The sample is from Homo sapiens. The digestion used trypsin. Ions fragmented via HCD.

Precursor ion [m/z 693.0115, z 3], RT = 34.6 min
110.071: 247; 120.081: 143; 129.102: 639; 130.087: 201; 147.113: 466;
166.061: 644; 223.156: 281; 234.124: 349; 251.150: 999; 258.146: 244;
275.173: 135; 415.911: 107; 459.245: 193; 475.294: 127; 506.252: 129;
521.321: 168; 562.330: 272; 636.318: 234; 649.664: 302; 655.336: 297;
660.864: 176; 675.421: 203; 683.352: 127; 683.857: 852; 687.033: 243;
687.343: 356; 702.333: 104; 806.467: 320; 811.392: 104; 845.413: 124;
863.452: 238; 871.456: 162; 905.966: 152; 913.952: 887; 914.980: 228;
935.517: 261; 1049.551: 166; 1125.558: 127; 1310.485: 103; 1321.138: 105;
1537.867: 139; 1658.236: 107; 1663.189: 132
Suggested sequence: IHTTGFKDQNEMLSSLQK
Confidence in the match: 0.90
Modified residues: none | Formula: C89H145N25O30S | Mass error: -8.8 ppm | Matched intensity: 48% | Cleavages seen: 6 of 17 | Species: Homo sapiens | Residues the ladder does not order: I1-H2, T3-L13
Peak assignments: 147.113 -> y1 | 275.173 -> y2 | 475.294 -> y4 | 562.330 -> y5 | 913.952 -> y16(2+) | 251.150 -> b2 | 845.413 -> b15(2+) | 129.102 -> y1-H2O | 130.087 -> y1-NH3 | 258.146 -> y2-NH3 | 459.245 -> y8-H2O(2+) | 702.333 -> y12-NH3(2+) | 506.252 -> b9-NH3(2+) | 223.156 -> a2 | 687.343 -> p-NH3(3+) | 110.071 -> imm. H | 120.081 -> imm. F